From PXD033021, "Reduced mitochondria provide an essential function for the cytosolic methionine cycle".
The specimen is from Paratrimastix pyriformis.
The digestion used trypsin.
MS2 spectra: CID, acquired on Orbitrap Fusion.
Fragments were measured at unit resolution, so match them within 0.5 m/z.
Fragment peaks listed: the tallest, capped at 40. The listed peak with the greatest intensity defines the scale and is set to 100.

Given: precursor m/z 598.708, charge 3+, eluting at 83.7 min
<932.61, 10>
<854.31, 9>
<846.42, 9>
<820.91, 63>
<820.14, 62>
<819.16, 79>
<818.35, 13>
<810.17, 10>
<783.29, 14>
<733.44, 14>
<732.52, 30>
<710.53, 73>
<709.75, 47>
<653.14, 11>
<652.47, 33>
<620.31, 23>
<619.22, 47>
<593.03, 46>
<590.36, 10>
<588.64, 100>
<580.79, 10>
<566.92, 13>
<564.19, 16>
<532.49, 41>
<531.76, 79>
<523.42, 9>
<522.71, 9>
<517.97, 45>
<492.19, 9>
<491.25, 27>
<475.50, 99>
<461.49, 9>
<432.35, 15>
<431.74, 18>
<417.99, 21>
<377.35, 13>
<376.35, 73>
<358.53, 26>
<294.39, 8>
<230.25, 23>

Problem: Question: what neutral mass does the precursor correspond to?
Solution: 1793.102 Da, calculated as (m/z − 1.00728) × 3.

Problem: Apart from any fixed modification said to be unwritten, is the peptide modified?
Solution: The answer is yes: a TMT 6/10/11-plex tag on the N-terminus, a TMT 6/10/11-plex tag on K1 and a TMT 6/10/11-plex tag on K9.

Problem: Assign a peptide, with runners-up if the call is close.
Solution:
1) [TMT6plex]-K[TMT6plex]QFSIIQDK[TMT6plex] (99%)

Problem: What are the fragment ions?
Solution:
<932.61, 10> [y6+]
<854.31, 9> [?]
<846.42, 9> [?]
<820.91, 63> [?]
<820.14, 62> [?]
<819.16, 79> [?]
<818.35, 13> [?]
<810.17, 10> [?]
<783.29, 14> [?]
<733.44, 14> [y4+ 13C]
<732.52, 30> [y4+]
<710.53, 73> [?]
<709.75, 47> [b8++]
<653.14, 11> [?]
<652.47, 33> [b7++]
<620.31, 23> [y3+ 13C]
<619.22, 47> [y3+]
<593.03, 46> [precursor-H2O+++]
<590.36, 10> [?]
<588.64, 100> [b6++]
<580.79, 10> [?]
<566.92, 13> [?]
<564.19, 16> [?]
<532.49, 41> [?]
<531.76, 79> [b5++]
<523.42, 9> [?]
<522.71, 9> [?]
<517.97, 45> [?]
<492.19, 9> [y2+ 13C]
<491.25, 27> [y2+]
<475.50, 99> [b4++]
<461.49, 9> [?]
<432.35, 15> [?]
<431.74, 18> [b3++]
<417.99, 21> [?]
<377.35, 13> [y1+ 13C]
<376.35, 73> [y1+]
<358.53, 26> [?]
<294.39, 8> [b1++]
<230.25, 23> [?]

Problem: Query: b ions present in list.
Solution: b1, b3, b4, b5, b6, b7 and b8.

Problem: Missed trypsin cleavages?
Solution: 1: after K1.

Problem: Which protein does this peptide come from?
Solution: non-specific serine/threonine protein kinase (PAPYR_7445, A0ABQ8UD33), residues 322 to 330.

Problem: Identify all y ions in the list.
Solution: y1, y2, y3, y4 and y6.